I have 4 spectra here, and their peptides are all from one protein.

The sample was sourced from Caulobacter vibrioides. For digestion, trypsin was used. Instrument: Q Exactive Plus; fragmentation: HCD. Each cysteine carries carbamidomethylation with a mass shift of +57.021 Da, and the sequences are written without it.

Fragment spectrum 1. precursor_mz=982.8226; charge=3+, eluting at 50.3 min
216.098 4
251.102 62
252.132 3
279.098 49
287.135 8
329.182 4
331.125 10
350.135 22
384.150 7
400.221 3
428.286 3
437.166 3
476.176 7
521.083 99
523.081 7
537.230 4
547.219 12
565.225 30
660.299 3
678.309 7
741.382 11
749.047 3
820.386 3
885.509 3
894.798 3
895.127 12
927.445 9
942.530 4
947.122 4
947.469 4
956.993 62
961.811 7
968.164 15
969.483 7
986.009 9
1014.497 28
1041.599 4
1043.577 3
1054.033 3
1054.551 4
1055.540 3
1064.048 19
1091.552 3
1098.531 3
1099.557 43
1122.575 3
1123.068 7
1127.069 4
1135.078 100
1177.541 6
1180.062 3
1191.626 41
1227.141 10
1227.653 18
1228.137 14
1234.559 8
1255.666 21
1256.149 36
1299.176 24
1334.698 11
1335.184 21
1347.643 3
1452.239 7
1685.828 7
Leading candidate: DYASGAIAAVDARPLQLGYSGEGVCLHR (0.99)
Fragment annotation:
1135.078 y21++
251.102 a2+
956.993 y17++
279.098 b2+
1099.557 y20++
1191.626 y22++
565.225 b6+
1299.176 y25++
350.135 b3+
1255.666 y24++
1064.048 y19++
1227.653 y23++ 13C
547.219 b6-H2O+
1334.698 y26++
741.382 y6+
1227.141 y23++
331.125 internal SGEG
927.445 y8+
1234.559 y11+
287.135 internal ASGA
476.176 b5-H2O+
1685.828 y15+
678.309 b7+
1177.541 y10+
537.230 a6+
329.182 internal SGAI
216.098 internal ASG
437.166 b4+
1055.540 y19-NH3++
820.386 b9+
660.299 b7-H2O+
1347.643 y12+

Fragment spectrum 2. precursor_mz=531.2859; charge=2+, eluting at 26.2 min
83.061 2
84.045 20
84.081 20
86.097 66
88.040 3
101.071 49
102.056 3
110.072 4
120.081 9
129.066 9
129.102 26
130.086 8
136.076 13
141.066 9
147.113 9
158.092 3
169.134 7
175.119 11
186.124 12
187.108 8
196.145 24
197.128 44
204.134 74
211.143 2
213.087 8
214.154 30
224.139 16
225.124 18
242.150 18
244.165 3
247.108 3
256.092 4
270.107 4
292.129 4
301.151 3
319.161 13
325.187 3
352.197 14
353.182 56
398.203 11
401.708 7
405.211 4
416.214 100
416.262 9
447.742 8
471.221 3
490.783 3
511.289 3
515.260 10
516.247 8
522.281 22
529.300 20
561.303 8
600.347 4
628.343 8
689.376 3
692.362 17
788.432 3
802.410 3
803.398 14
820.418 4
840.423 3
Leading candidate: QLQYLPDGK (0.99)
Fragment annotation:
416.214 y4+
204.134 y2+
86.097 imm. L/I
353.182 b3-NH3+
101.071 a1+
214.154 a2+
129.102 y1-H2O+
522.281 parent-H2O++
84.081 imm. K-NH3
84.045 imm. Q-NH3
529.300 y5+
225.124 b2-NH3+
242.150 b2+
692.362 y6+
224.139 b2-H2O+
803.398 y7-NH3+
352.197 b3-H2O+
319.161 y3+
136.076 imm. Y
186.124 y2-H2O+
398.203 y4-H2O+
515.260 b4-H2O+
147.113 y1+
516.247 b4-NH3+
187.108 y2-NH3+
130.086 y1-NH3+
213.087 internal PD
628.343 b5-H2O+
401.708 y7-H2O++
270.107 internal PDG
292.129 internal QY
405.211 internal LQY
820.418 y7+
802.410 y7-H2O+
840.423 b7-H2O+
511.289 y5-H2O+
301.151 y3-H2O+
88.040 imm. D
211.143 internal LP

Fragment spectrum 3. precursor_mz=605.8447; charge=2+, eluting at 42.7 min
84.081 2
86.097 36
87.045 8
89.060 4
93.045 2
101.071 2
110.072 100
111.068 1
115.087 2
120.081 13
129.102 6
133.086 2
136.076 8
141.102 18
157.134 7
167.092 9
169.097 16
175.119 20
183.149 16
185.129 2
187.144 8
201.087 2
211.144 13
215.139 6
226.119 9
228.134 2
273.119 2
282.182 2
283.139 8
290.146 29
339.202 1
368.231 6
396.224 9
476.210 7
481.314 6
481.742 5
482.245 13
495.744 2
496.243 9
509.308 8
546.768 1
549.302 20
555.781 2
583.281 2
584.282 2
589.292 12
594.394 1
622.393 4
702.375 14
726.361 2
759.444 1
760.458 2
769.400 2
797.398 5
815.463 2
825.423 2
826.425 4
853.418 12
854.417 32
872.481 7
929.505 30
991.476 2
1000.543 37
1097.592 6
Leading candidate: LPAGGLLIADDR (0.99)
Fragment annotation:
1000.543 y10+
86.097 imm. L/I
929.505 y9+
290.146 y2+
175.119 y1+
549.302 y11++
141.102 internal PA-CO
183.149 a2+
169.097 internal PA
702.375 y6+
211.144 b2+
589.292 y5+
226.119 internal PAG
396.224 b5+
283.139 internal PAGG
509.308 b6+
157.134 internal IA-CO
872.481 y8+
476.210 y4+
481.314 a6+
368.231 a5+
1097.592 y11+
622.393 b7+
815.463 y7+
282.182 b3+
185.129 internal IA
228.134 internal GGL
273.119 y2-NH3+
594.394 a7+
339.202 b4+

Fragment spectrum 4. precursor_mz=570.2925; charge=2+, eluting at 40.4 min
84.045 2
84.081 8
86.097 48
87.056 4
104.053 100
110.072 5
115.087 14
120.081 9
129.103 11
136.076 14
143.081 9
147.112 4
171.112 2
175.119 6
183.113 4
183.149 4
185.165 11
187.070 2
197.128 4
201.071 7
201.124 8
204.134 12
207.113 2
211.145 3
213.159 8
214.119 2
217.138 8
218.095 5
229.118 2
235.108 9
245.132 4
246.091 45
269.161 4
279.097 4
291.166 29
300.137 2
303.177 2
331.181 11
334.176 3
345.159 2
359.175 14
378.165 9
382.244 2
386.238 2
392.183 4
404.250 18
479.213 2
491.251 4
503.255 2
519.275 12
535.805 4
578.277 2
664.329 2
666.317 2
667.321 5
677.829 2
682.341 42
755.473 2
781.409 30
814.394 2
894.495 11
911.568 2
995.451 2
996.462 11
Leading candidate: GGMLVYDLSGK (0.99)
Fragment annotation:
104.053 imm. M
86.097 imm. L/I
246.091 b3+
682.341 y6+
781.409 y7+
291.166 y3+
404.250 y4+
359.175 b4+
136.076 imm. Y
519.275 y5+
204.134 y2+
129.103 y1-H2O+
894.495 y8+
331.181 a4+
185.165 internal LV-CO
378.165 internal VYD
217.138 internal ML-CO
84.081 imm. K-NH3
201.124 internal LS
213.159 internal LV
218.095 a3+
183.113 internal LS-H2O
87.056 a2+
279.097 internal YD
147.112 y1+
491.251 internal LVYD
245.132 internal ML
392.183 internal YDL
664.329 y6-H2O+
229.118 internal DL
386.238 y4-H2O+
479.213 internal YDLS

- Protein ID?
  Myo-inositol-hexaphosphate 3-phosphohydrolase (CCNA_01353, A0A0H3C7P7).

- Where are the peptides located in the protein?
  DYASGAIAAVDARPLQLGYSGEGVCLHR (116-143), LPAGGLLIADDR (304-315), GGMLVYDLSGK (392-402), QLQYLPDGK (403-411).

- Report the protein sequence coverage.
  Sequence coverage is 9% (60 of 675 residues).